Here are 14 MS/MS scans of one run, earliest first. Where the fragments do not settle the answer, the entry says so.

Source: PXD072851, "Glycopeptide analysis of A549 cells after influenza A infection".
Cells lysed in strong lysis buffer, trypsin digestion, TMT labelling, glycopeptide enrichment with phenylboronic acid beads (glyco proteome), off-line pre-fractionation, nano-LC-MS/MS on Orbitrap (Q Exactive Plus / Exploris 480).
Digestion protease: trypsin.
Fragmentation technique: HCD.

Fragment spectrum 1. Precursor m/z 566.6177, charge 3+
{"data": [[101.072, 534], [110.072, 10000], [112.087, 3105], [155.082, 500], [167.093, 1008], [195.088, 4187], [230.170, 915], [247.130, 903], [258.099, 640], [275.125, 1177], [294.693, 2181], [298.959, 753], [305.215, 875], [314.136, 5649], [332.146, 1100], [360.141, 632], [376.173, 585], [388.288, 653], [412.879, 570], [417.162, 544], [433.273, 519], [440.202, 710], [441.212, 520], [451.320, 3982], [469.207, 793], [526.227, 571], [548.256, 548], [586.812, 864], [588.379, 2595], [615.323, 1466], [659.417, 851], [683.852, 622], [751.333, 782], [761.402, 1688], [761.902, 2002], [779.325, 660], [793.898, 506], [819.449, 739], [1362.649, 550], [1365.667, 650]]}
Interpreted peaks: y1 at 451.320, y2 at 588.379, y2(2+) at 294.693, y3 at 659.417, y4 at 819.449, y8(2+) at 586.812, y9(2+) at 615.323, y10(2+) at 683.852, b2 at 195.088, b3 at 332.146, b4 at 469.207, b5 at 526.227, b8 at 751.333, b8(2+) at 376.173, b9(2+) at 440.202, b3-18 at 314.136, a2 at 167.093, a4 at 441.212, internal GP at 155.082, internal HH-28 at 247.130, internal HH at 275.125, imm Q at 101.072, imm H at 110.072, cleaved tag at 305.215
Leading candidate: HGHHGPGAQC[Carbamidomethyl]AHK[TMTpro] (99%)
Theoretical neutral mass: 1696.8289 Da
Matched intensity: 74%
Protein: Dolichyl-diphosphooligosaccharide--protein glycosyltransferase subunit STT3B (STT3B, Q8TCJ2)
Protein positions: 31-43

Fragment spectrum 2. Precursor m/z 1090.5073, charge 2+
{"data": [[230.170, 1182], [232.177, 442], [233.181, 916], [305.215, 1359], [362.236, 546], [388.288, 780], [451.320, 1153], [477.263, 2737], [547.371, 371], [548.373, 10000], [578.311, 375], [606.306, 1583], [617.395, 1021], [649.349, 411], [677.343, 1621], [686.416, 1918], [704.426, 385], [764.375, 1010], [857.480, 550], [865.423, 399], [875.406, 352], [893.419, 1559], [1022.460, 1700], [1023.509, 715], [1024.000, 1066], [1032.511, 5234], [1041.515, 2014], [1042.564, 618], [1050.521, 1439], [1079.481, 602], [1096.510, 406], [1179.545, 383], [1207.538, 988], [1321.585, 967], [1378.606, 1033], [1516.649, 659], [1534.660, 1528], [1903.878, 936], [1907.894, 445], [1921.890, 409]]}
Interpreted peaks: y1 at 451.320, y2 at 548.373, b1 at 362.236, b2 at 477.263, b3 at 606.306, b4 at 677.343, b5 at 764.375, b6 at 893.419, b7 at 1022.460, b8 at 1079.481, b9 at 1207.538, b10 at 1321.585, b11 at 1378.606, y3-98 at 617.395, y4-98 at 704.426, b6-18 at 875.406, b13-98 at 1534.660, a3 at 578.311, a4 at 649.349, a6 at 865.423, a9 at 1179.545, prec-98(2+) at 1041.515, cleaved tag at 305.215
Leading candidate: [TMTpro]-GDEASEEGQNGSS[Phospho]PK[TMTpro] (98%)
Theoretical neutral mass: 2178.9927 Da
Matched intensity: 65%
Protein: Alpha-adducin (ADD1, P35611)
Protein positions: 453-467

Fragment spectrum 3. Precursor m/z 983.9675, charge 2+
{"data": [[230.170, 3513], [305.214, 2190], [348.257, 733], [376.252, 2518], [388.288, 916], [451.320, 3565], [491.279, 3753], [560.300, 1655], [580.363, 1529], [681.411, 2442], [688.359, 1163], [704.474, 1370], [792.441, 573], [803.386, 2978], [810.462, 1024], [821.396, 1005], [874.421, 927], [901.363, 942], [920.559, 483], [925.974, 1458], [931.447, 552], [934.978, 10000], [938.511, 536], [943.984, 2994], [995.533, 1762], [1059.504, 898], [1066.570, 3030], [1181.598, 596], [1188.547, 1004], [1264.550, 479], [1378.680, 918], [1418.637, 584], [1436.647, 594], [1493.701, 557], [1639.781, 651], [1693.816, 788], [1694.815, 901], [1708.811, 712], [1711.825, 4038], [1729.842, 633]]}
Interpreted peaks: y1 at 451.320, y2 at 580.363, y3 at 681.411, y5 at 938.511, y6 at 995.533, y7 at 1066.570, y8 at 1181.598, b1 at 376.252, b2 at 491.279, b5 at 901.363, y4-18 at 792.441, y10-98 at 1378.680, y11-98 at 1493.701, b3-98 at 560.300, b4-98 at 688.359, b5-98 at 803.386, b6-98 at 874.421, b7-98 at 931.447, b8-98 at 1059.504, b9-98 at 1188.547, b11-98 at 1418.637, a1 at 348.257, prec-98(2+) at 934.978, cleaved tag at 305.214
Leading candidate: [TMTpro]-ADS[Phospho]QDAGQETEK[TMTpro] (99%)
Theoretical neutral mass: 1965.9178 Da
Matched intensity: 68%
Protein: A-kinase anchor protein 12 (AKAP12, Q02952)
Protein positions: 1585-1596

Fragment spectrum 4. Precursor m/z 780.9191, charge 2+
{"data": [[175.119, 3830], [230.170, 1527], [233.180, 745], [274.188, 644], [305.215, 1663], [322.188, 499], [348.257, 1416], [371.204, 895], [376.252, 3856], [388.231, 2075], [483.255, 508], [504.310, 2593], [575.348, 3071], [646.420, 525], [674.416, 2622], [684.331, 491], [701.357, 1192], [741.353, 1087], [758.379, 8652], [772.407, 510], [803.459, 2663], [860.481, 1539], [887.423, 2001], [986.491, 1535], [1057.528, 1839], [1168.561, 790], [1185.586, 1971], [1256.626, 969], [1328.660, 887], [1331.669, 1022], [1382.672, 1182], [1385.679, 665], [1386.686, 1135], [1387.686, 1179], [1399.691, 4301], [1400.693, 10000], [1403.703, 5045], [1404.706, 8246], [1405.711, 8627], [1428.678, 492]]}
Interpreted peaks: y1 at 175.119, y2 at 274.188, y3 at 388.231, y6 at 701.357, y7 at 758.379, y8 at 887.423, y9 at 986.491, y10 at 1057.528, y11 at 1185.586, b1 at 376.252, b2 at 504.310, b3 at 575.348, b4 at 674.416, b5 at 803.459, b6 at 860.481, y3-17 at 371.204, y6-17 at 684.331, y7-17 at 741.353, y11-17 at 1168.561, a1 at 348.257, a4 at 646.420, prec-17(2+) at 772.407, cleaved tag at 305.215
Leading candidate: [TMTpro]-AQAVEGPSENVR (99%)
Theoretical neutral mass: 1559.8228 Da
Matched intensity: 50%
Protein: Cytochrome b-c1 complex subunit 1, mitochondrial (UQCRC1, P31930)
Protein positions: 198-209

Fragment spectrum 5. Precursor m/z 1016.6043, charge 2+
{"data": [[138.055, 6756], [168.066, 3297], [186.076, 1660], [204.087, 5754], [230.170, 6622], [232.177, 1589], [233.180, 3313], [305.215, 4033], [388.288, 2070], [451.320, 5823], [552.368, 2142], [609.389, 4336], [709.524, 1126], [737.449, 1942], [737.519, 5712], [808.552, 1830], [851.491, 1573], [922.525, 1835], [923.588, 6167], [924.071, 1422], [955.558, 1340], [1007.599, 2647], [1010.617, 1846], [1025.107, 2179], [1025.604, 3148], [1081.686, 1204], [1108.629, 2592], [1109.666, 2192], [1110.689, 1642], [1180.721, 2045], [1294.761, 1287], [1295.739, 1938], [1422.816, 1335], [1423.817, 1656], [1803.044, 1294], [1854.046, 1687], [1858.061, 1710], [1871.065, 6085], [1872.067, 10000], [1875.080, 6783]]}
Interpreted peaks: y1 at 451.320, y2 at 552.368, y3 at 609.389, y4 at 737.449, y5 at 851.491, y6 at 922.525, y8 at 1108.629, b1 at 737.519, b2 at 808.552, b3 at 923.588, b4 at 1010.617, b6 at 1180.721, b7 at 1294.761, b8 at 1422.816, a1 at 709.524, prec-17(2+) at 1007.599, cleaved tag at 305.215, b8 13C at 1423.817
Leading candidate: [TMTpro]-K[TMTpro]ADSVANQGTK[TMTpro] at M+1 (99%)
Theoretical neutral mass: 2030.1942 Da
Matched intensity: 40%
Protein: Ribosome-binding protein 1 (RRBP1, Q9P2E9)
Protein positions: 549-559

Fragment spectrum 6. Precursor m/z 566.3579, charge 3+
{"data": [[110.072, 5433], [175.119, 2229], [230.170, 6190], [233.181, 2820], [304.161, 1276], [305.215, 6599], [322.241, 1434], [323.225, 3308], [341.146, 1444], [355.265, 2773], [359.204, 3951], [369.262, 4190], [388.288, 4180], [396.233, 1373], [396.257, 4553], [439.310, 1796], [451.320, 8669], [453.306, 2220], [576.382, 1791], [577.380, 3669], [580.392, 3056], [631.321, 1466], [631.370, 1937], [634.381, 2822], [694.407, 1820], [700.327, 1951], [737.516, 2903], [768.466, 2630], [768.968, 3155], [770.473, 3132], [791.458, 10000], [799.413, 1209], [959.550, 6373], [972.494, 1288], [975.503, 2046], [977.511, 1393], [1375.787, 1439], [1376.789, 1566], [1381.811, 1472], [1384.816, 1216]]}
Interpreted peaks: y1 at 451.320, y4 at 694.407, y5 at 791.458, y5(2+) at 396.233, y7 at 959.550, b1 at 737.516, b1(2+) at 369.262, b3(2+) at 453.306, internal PGAD at 341.146, cleaved tag at 305.215
Leading candidate: [TMTpro]-K[TMTpro]PAPGADK[TMTpro] at M+1 (95%)
Theoretical neutral mass: 1695.0501 Da
Matched intensity: 37%
Protein: Arf-GAP with SH3 domain, ANK repeat and PH domain-containing protein 2 (ASAP2, O43150)
Protein positions: 891-898

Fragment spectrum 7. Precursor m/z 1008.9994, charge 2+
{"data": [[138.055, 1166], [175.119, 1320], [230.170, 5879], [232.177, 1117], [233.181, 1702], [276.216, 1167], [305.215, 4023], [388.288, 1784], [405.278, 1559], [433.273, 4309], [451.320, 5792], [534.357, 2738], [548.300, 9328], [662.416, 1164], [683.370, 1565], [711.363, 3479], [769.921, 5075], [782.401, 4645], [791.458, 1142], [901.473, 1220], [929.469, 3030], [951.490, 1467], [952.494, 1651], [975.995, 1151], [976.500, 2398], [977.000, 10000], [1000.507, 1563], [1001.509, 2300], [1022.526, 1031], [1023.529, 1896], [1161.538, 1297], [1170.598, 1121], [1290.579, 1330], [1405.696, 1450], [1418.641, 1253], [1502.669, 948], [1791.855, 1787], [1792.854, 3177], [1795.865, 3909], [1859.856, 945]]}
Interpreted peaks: y1 at 451.320, b1 at 433.273, b2 at 548.300, b3 at 711.363, b4 at 782.401, b5 at 929.469, b6 at 1000.507, y2-64 at 534.357, y3-64 at 662.416, y4-64 at 791.458, y5-64 at 951.490, y6-64 at 1022.526, a1 at 405.278, a3 at 683.370, a5 at 901.473, prec-64(2+) at 975.995, cleaved tag at 305.215, y5-64 13C at 952.494, prec-64(2+) 13C at 976.500, prec-64(2+) 13C2 at 977.000, b6 13C at 1001.509, y6-64 13C at 1023.529
Leading candidate: [TMTpro]-QDYAFAC[Carbamidomethyl]EQM[Oxidation]K[TMTpro] at M+2 (98%)
Theoretical neutral mass: 2013.9785 Da
Matched intensity: 65%
Protein: Leukocyte receptor cluster member 8 (LENG8, Q96PV6)
Protein positions: 594-604

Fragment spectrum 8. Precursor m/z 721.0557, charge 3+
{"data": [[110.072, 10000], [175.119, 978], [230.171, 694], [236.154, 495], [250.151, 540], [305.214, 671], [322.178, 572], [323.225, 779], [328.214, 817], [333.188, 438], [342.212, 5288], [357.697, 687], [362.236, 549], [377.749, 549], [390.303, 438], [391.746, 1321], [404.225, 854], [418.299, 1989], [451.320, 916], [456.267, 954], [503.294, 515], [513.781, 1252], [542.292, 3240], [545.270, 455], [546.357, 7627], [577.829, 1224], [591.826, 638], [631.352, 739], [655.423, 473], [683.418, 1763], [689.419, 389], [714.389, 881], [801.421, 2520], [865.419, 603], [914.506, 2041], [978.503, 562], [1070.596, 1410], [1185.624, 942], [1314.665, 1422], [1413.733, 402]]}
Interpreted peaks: y1 at 175.119, y3 at 333.188, y4 at 404.225, y5 at 503.294, y6 at 631.352, y8 at 865.419, y9 at 978.503, b1 at 418.299, b2 at 546.357, b3 at 683.418, b3(2+) at 342.212, b4(2+) at 391.746, b5(2+) at 456.267, b6(2+) at 513.781, b7(2+) at 542.292, b8(2+) at 591.826, y7-64 at 714.389, y8-64 at 801.421, y9-64 at 914.506, y11-64 at 1070.596, y12-64 at 1185.624, y13-64 at 1314.665, y14-64 at 1413.733, a1 at 390.303, a3 at 655.423, imm H at 110.072, cleaved tag at 305.214
Leading candidate: [TMTpro]-LQHVEDGVLSM[Oxidation]QVASAR at M+1 (99%)
Theoretical neutral mass: 2159.1329 Da
Matched intensity: 85%
Protein: Cytoskeleton-associated protein 4 (CKAP4, Q07065)
Protein positions: 413-429

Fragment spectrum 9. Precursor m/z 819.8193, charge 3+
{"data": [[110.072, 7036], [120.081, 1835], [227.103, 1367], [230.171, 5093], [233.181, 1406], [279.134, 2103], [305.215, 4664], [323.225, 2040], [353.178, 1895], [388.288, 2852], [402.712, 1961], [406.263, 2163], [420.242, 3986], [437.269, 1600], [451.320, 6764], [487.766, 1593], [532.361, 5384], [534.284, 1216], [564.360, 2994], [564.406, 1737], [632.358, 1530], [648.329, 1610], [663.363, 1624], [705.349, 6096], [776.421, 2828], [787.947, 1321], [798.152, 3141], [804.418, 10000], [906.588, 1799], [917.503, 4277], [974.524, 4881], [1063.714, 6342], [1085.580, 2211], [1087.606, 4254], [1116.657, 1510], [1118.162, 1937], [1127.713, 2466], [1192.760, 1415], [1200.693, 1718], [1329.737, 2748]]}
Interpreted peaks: y1 at 451.320, y4 at 1127.713, y4(2+) at 564.360, b1 at 420.242, b2 at 534.284, b3 at 648.329, b4 at 705.349, b5 at 804.418, b6 at 917.503, b7 at 974.524, b8 at 1087.606, b9 at 1200.693, b10 at 1329.737, y4-64 at 1063.714, y4-64(2+) at 532.361, y5-64 at 1192.760, a5 at 776.421, prec-64(3+) at 798.152, internal EP at 227.103, cleaved tag at 305.215
Leading candidate: [TMTpro]-DNNGVIGLLEPM[Oxidation]K[TMTpro]K[TMTpro] at M+1 (98%)
Theoretical neutral mass: 2455.4290 Da
Matched intensity: 63%
Protein: Regulator of chromosome condensation (RCC1, P18754)
Protein positions: 148-161

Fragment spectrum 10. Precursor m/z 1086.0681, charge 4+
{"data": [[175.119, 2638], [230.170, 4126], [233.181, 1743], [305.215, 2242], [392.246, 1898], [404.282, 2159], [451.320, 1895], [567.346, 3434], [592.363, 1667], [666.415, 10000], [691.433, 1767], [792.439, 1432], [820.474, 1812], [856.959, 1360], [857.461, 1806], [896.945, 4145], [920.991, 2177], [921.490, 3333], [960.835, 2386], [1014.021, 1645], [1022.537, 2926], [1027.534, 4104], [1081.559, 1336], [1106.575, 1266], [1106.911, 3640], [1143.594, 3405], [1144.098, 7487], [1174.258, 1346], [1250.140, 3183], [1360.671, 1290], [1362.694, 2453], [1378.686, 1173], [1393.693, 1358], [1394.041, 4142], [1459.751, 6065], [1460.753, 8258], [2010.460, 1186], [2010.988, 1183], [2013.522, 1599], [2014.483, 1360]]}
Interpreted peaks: y1 at 175.119, y14 at 1459.751, y21(2+) at 1143.594, b1 at 392.246, b3 at 592.363, b4 at 691.433, b5 at 820.474, b7 at 1022.537, b9(2+) at 792.439, b10(2+) at 856.959, b11(2+) at 920.991, cleaved tag at 305.215, b10(2+) 13C at 857.461, b11(2+) 13C at 921.490, y21(2+) 13C at 1144.098, y14 13C at 1460.753
Leading candidate: [TMTpro]-SSLVESDK[TMTpro]EEQPDFLPRPTDGAASELSSIQNLNR at M+3 (75%); or [TMTpro]-SSLVESDK[TMTpro]EEQ[Deamidated]PDFLPRPTDGAASELSSIQNLNR at M+2 (5%)
The 1 Da shift has two readings: isotope or deamidation.

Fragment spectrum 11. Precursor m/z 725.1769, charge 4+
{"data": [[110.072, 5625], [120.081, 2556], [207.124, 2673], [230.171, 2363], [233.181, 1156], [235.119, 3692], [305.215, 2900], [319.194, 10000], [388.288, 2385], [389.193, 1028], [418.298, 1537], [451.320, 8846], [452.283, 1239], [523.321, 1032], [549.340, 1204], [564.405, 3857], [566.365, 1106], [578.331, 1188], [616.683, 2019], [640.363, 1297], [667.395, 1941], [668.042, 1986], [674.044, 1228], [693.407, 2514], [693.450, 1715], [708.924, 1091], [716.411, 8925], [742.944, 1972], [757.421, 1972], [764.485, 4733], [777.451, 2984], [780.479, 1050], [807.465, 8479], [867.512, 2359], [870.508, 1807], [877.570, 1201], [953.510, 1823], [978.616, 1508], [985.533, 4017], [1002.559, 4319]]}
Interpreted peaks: y1 at 451.320, y2 at 564.405, y3 at 693.450, y4 at 764.485, y5 at 877.570, y6 at 978.616, b1 at 418.298, b2 at 578.331, b5 at 953.510, b6(2+) at 693.407, b7(2+) at 742.944, b8(2+) at 807.465, b10(3+) at 616.683, b11(3+) at 640.363, b12(3+) at 674.044, internal PH-28 at 207.124, internal PH at 235.119, imm H at 110.072, imm F at 120.081, cleaved tag at 305.215
Leading candidate: [TMTpro]-LC[Carbamidomethyl]FLDK[TMTpro]VEPHATIAEIK[TMTpro] at M+1 (99%)
Theoretical neutral mass: 2895.6714 Da
Matched intensity: 53%
Protein: Very-long-chain enoyl-CoA reductase (TECR, Q9NZ01)
Protein positions: 17-33

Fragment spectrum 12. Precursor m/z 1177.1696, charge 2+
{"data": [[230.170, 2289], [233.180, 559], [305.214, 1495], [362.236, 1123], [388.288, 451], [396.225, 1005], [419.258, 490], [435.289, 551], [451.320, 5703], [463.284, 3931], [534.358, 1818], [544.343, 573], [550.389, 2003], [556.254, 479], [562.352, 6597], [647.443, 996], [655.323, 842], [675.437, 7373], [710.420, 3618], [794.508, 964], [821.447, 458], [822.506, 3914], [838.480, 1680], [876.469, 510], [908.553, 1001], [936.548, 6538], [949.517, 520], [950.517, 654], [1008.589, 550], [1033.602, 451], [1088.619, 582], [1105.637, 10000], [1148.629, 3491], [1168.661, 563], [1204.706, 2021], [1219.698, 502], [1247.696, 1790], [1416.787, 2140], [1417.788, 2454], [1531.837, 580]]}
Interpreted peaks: y1 at 451.320, y2 at 550.389, y3 at 710.420, y4 at 838.480, y6 at 1008.589, y7 at 1105.637, y8 at 1204.706, y10 at 1416.787, b1 at 362.236, b2 at 463.284, b3 at 562.352, b4 at 675.437, b5 at 822.506, b6 at 936.548, b7 at 1033.602, b8 at 1148.629, b9 at 1247.696, y4-17 at 821.447, y7-17 at 1088.619, b3-18 at 544.343, a2 at 435.289, a3 at 534.358, a4 at 647.443, a5 at 794.508, a6 at 908.553, a9 at 1219.698, internal PGLQ at 396.225, internal PGLQC[Carbamidomethyl] at 556.254, internal PGLQC[Carbamidomethyl]V at 655.323, cleaved tag at 305.214, y10 13C at 1417.788
Leading candidate: [TMTpro]-GTVLFNPDVPGLQC[Carbamidomethyl]VK[TMTpro] at M+1 (99%)
Theoretical neutral mass: 2351.3168 Da
Matched intensity: 92%
Protein: Nuclear receptor subfamily 0 group B member 1 (NR0B1, P51843)
Protein positions: 383-398

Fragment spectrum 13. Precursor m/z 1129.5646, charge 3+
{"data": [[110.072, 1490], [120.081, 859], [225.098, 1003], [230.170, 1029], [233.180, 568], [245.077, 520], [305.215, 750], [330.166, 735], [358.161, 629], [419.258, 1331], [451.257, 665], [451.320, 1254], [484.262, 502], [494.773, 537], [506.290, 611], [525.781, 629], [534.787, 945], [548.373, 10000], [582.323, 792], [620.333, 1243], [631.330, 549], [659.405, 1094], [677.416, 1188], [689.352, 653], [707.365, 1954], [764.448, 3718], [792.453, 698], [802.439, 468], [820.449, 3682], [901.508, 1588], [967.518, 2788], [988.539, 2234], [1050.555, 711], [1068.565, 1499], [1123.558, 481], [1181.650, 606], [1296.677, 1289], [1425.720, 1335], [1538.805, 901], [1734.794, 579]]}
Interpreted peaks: y1 at 451.320, y2 at 548.373, y3 at 677.416, y4 at 764.448, y5 at 901.508, y5(2+) at 451.257, y6 at 988.539, y6(2+) at 494.773, y8(2+) at 631.330, y12 at 1734.794, b1 at 419.258, b2 at 506.290, b3 at 620.333, b4 at 707.365, b5 at 820.449, b6 at 967.518, b7 at 1068.565, b8 at 1181.650, b9 at 1296.677, b10 at 1425.720, b11 at 1538.805, y3-18 at 659.405, b4-18 at 689.352, b5-18 at 802.439, b7-18 at 1050.555, a5 at 792.453, prec-17(3+) at 1123.558, internal SH at 225.098, internal DE at 245.077, internal TLD at 330.166, internal LDE at 358.161, imm H at 110.072, imm F at 120.081, cleaved tag at 305.215
Leading candidate: [TMTpro]-NSNSLFTLDELIDQDDC[Carbamidomethyl]ISHSEPK[TMTpro] at M+1 (99%)
Theoretical neutral mass: 3384.6641 Da
Matched intensity: 92%
Protein: Zinc finger protein 638 (ZNF638, Q14966)
Protein positions: 1638-1661

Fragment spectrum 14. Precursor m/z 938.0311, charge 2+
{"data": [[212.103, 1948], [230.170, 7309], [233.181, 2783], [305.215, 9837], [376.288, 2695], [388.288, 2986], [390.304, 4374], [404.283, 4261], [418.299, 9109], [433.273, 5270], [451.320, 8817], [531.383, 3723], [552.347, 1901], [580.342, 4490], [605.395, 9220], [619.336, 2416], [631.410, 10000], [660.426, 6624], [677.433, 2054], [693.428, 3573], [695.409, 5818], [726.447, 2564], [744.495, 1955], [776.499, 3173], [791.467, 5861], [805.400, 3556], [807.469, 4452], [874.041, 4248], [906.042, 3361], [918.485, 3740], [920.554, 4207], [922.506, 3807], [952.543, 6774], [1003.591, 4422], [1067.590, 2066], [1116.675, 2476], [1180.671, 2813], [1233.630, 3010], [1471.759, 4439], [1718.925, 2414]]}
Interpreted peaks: y1 at 451.320, y3 at 726.447, y5 at 952.543, b1 at 418.299, b2 at 531.383, b3 at 660.426, b4 at 791.467, b5 at 922.506, a1 at 390.304, cleaved tag at 305.215
Leading candidate: [TMTpro]-IIEMMPEFQK[TMTpro] at M+1 (99%)
Theoretical neutral mass: 1873.0339 Da
Matched intensity: 34%
Protein: Cytosolic 5'-nucleotidase 3A (NT5C3A, Q9H0P0)
Protein positions: 48-57